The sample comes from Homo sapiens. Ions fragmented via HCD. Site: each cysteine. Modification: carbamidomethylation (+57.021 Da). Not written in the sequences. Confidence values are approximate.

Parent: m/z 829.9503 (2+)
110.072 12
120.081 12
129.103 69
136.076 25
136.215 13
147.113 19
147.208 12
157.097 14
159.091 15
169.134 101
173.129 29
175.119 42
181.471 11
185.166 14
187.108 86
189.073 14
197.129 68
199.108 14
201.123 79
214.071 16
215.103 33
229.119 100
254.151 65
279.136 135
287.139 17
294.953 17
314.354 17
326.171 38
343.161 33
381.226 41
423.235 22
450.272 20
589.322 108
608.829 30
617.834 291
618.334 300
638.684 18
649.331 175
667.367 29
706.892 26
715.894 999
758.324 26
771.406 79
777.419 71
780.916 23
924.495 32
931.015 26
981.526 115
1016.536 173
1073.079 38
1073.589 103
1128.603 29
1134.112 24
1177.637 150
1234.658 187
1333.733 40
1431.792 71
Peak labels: {"y1": 175.119, "y3": 423.235, "y5": 649.331, "y6": 777.419, "y7": 924.495, "y8": 981.526, "y10": 1177.637, "y10++": 589.322, "y11": 1234.658, "y11++": 617.834, "y12": 1333.733, "y12++": 667.367, "y13++": 715.894, "b2": 229.119, "b3": 326.171, "y11-H2O++": 608.829, "y13-H2O++": 706.892, "y14-H2O++": 771.406, "a2": 201.123, "internal-VG-CO": 129.103, "internal-VG": 157.097, "internal-PV-CO": 169.134, "internal-PV": 197.129, "internal-PVG": 254.151, "internal-PVGPV": 450.272, "imm. F": 120.081, "y11++ M+1": 618.334}
Peptide call: VEPVGPVGFKPETFR
Match confidence: confident, 99%
Other candidates: none in contention
Modifications: none
Elemental formula: C78H119N19O21
Theoretical neutral mass: 1657.8828 Da
Mass error: +2.0 ppm
Intensity explained: 75%
Bond coverage: 10 of 14
Protein: Large ribosomal subunit protein mL37 (MRPL37, Q9BZE1)
Position in protein: 398-412
Organism: Homo sapiens